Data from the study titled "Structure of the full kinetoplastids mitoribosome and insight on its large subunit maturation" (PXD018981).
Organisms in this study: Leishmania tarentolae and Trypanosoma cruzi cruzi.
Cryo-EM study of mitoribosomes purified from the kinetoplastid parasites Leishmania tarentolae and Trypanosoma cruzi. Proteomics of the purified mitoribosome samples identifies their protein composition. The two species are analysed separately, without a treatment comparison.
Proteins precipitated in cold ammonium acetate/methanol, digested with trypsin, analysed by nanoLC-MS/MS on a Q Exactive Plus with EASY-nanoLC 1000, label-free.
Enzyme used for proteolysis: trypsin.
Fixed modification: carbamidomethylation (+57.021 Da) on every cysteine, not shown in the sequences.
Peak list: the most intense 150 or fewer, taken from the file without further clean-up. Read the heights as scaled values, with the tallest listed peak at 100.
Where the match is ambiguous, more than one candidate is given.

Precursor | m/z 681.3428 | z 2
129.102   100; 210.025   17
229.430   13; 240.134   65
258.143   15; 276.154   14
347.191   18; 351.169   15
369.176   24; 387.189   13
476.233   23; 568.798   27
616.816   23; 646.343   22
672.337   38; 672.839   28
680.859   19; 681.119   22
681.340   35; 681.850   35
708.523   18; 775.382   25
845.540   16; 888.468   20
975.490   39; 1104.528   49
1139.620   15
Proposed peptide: EKESLEAVEAEK
Confidence: firm, 99%
Formula: C57H96N14O24
Calculated monoisotopic mass: 1360.6722 Da
Intensity explained: 74%
Bonds covered: 9 of 11
Observed mass: 1360.671 Da
Order not shown by the fragments: A7-V8, E11-K12
Peak annotations:
129.10,y1-H2O
240.13,b2-H2O
258.14,b2
276.15,y2
347.19,y3
369.18,b3-H2O
387.19,b3
476.23,y4
616.82,y11++
646.34,y6
672.34,parent-H2O++
672.84,parent-H2O++ 13C
681.34,parent++
775.38,y7
888.47,y8
975.49,y9
1104.53,y10